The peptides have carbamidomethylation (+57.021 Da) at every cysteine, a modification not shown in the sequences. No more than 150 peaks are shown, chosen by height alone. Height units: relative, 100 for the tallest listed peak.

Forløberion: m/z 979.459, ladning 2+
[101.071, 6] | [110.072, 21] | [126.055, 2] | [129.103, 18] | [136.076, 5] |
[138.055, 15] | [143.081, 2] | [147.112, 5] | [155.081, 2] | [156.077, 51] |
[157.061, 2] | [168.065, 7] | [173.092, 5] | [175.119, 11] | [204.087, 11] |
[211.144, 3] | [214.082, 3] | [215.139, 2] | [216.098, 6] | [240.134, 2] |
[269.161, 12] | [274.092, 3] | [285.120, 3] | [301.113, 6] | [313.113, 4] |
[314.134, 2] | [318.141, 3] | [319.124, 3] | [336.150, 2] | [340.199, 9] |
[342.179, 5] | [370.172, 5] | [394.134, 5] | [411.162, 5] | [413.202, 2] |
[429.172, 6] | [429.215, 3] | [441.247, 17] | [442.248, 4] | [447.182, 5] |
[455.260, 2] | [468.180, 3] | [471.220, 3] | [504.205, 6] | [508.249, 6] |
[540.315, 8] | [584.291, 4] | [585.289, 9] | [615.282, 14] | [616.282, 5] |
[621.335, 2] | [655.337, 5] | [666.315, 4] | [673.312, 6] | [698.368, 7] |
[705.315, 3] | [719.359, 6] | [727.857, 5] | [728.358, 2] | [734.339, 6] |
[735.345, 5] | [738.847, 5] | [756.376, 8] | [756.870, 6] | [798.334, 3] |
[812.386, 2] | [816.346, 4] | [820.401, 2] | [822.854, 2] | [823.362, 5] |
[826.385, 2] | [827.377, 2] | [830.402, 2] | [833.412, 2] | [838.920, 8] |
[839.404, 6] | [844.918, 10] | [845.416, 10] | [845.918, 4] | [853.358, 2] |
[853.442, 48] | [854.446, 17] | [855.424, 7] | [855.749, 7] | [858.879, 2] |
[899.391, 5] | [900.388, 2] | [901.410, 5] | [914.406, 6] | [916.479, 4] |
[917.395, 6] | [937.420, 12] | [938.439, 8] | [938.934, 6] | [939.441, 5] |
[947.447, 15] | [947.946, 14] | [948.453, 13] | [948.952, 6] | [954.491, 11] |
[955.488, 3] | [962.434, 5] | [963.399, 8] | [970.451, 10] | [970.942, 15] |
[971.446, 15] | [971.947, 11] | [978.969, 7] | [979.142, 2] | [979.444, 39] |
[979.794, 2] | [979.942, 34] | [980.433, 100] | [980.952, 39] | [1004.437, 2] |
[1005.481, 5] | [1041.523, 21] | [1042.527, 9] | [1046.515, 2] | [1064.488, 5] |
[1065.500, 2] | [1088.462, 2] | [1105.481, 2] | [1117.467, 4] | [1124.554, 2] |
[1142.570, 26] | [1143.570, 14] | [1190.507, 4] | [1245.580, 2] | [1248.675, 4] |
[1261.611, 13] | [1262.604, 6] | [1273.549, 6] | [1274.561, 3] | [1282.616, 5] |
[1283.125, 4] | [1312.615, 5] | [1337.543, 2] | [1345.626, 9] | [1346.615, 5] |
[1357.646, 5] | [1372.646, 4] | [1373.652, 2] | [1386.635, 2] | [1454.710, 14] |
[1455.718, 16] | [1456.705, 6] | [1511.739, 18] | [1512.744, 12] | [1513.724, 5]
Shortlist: {"GSSSQGPSQTSTPTDVTAIH": "99%"}
Modifications: none
Theoretical neutral mass: 1956.9025 Da
Protein match: G1/S-specific cyclin-D3 (CCND3, P30281)
Protein positions: 272-291
Stretches of unproven order: G1-S4, S8-Q9, P13-T14
Peaks accounted for: 101.07 imm(Q), 110.07 imm(H), 155.08 GP internal, 156.08 y1, 173.09 TA internal, 214.08 b3-H2O, 216.10 SQ internal, 269.16 y2, 301.11 b4-H2O, 314.13 PTD internal, 319.12 b4, 340.20 y3, 370.17 SQGP internal, 413.20 PTDV internal, 429.17 b5-H2O, 441.25 y4, 442.25 y4 13C, 447.18 b5, 504.21 b6, 540.32 y5, 585.29 PTDVTA internal, 655.34 y6, 727.86 y14^2+, 728.36 y14^2+ 13C, 798.33 b9-H2O, 816.35 b9, 820.40 y16^2+, 853.44 y8, 854.45 y8 13C, 899.39 b10-H2O, 900.39 b10-H2O 13C, 917.40 b10, 954.49 y9, 955.49 y9 13C, 970.45 precursor-H2O^2+, 970.94 precursor-NH3^2+, 971.45 precursor-NH3^2+ 13C, 971.95 precursor-NH3^2+ 13C2, 1004.44 b11, 1041.52 y10, 1042.53 y10 13C, 1088.46 b12-NH3, 1105.48 b12, 1124.55 y11-H2O, 1142.57 y11, 1143.57 y11 13C, 1357.65 y13, 1454.71 y14, 1455.72 y14 13C, 1511.74 y15, 1512.74 y15 13C

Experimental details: organism=Homo sapiens. The sample: material: bladder tissue; method: LC-MS/MS, Q Exactive HF. MS2 fragmentation method: HCD.